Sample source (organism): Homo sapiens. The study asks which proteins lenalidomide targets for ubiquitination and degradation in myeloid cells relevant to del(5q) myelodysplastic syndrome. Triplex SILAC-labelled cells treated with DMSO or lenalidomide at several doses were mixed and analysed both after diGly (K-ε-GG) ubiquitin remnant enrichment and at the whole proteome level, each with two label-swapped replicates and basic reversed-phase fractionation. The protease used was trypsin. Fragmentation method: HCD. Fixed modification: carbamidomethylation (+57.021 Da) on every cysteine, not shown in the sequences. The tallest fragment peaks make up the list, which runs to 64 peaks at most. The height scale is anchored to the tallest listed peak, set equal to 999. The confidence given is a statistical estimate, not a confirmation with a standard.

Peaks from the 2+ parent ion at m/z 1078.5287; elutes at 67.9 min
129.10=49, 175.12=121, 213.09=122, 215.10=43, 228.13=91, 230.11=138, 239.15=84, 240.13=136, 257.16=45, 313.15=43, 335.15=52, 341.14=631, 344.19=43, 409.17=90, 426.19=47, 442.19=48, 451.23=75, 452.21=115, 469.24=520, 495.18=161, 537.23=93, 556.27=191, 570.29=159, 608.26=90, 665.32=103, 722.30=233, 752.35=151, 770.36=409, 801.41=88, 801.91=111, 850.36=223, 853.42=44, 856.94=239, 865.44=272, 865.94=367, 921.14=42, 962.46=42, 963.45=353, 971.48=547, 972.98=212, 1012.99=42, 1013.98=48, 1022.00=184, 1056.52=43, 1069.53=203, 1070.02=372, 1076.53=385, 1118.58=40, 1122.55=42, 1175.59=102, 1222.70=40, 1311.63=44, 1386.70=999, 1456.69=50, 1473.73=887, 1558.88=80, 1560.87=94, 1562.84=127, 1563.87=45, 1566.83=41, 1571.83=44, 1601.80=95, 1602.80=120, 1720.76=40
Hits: {"[Acetyl]-ATPDQKSPNVLLQNLCCR": "secure, 99%"}
PTMs: acetylation on the N-terminus
Molecular formula: C89H150N28O30S2
Monoisotopic mass: 2155.0514 Da
Error: -4.0 ppm
Share of listed intensity explained: 83%
Backbone bonds with an ion: 15 of 17
Precursor neutral mass: 2155.043 Da
Ion assignments: y11+ = 1386.70, y12+ = 1473.73, internal-PDQ = 341.14, y16++ = 971.48, internal-PDQK = 469.24, b7+ = 770.36, y8+ = 1076.53, p-NH3++ = 1070.02, y14++ iso1 = 865.94, y7+ = 963.45, y14++ = 865.44, y14-NH3++ = 856.94, y5+ = 722.30, y6+ = 850.36, p-H2O++ = 1069.53, internal-PDQKS = 556.27, y17++ = 1022.00, y3+ = 495.18, b7-H2O+ = 752.35, internal-PD = 213.09, y1+ = 175.12, y13+ iso1 = 1602.80, y13++ iso1 = 801.91, b6-H2O+ = 665.32, y9+ = 1175.59, y13+ = 1601.80, b5-H2O+ = 537.23, internal-NL = 228.13, b4-H2O+ = 409.17, y4+ = 608.26, y13++ = 801.41, y2+ = 335.15, y12-NH3+ = 1456.69, internal-TPDQ = 442.19, internal-QK = 257.16, b2+ = 215.10, internal-QKS = 344.19, y16-H2O++ = 962.46, y17-H2O++ = 1012.99